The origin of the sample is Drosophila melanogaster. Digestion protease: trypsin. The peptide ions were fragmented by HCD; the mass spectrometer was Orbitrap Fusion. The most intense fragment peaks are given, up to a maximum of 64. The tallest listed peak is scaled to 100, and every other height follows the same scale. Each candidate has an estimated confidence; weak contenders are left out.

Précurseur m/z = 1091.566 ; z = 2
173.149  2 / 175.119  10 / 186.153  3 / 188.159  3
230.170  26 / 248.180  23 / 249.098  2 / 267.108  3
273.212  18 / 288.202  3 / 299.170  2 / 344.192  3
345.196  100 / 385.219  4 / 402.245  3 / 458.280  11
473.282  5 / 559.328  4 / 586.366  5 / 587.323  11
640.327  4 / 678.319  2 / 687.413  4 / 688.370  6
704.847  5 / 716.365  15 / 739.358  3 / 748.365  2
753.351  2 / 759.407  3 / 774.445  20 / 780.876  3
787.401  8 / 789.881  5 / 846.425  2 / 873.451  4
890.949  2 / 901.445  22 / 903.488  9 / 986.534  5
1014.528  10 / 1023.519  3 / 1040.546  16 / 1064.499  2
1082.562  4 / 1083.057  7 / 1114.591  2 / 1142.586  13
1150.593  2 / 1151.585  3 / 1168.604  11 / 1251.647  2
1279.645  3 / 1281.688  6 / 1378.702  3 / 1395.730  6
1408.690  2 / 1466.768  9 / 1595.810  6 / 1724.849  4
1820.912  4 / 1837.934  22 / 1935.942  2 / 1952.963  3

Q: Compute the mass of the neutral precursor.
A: The calculation (m/z − 1.00728) × 2 returns 2181.117 Da.

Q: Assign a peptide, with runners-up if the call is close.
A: (tmt)-DLEEANIQHESTLANLR
Estimated confidence: confident, 99%

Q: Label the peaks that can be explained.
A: y1 +R at 175.119, y2 +L at 288.202, y3 +N at 402.245, y4 +A at 473.282, y5 +L at 586.366, y6 +T at 687.413, y7 +S at 774.445, y8 +E at 903.488, y9 +H at 1040.546, y10 +Q at 1168.604, y11 +I at 1281.688, y12 +N at 1395.730, y13 +A at 1466.768, y14 +E at 1595.810, y15 +E at 1724.849, y16 +L at 1837.934, b1 +(tmt)-D at 345.196, b2 +L at 458.280, b3 +E at 587.323, b4 +E at 716.365, b5 +A at 787.401, b6 +N at 901.445, b7 +I at 1014.528, b8 +Q at 1142.586, b9 +H at 1279.645, b9++ at 640.327, b10 +E at 1408.690, b10++ at 704.847, b11++ +S at 748.365, b14++ +TLA at 890.949, y3-NH3 at 385.219, y9-NH3 at 1023.519, y10-H2O at 1150.593, y10-NH3 at 1151.585, y12-NH3 at 1378.702, y16-NH3 at 1820.912, b11-H2O++ at 739.358, b12-H2O++ at 789.881, b13-H2O++ at 846.425, a3 at 559.328, a4 at 688.370, a5 at 759.407, a6 at 873.451, a7 at 986.534, a8 at 1114.591, a9 at 1251.647, parent-H2O++ at 1082.562, parent-NH3++ at 1083.057, int(HE-H2O) at 249.098, int(HE) at 267.108, int(ANI) at 299.170, cleaved tag at 230.170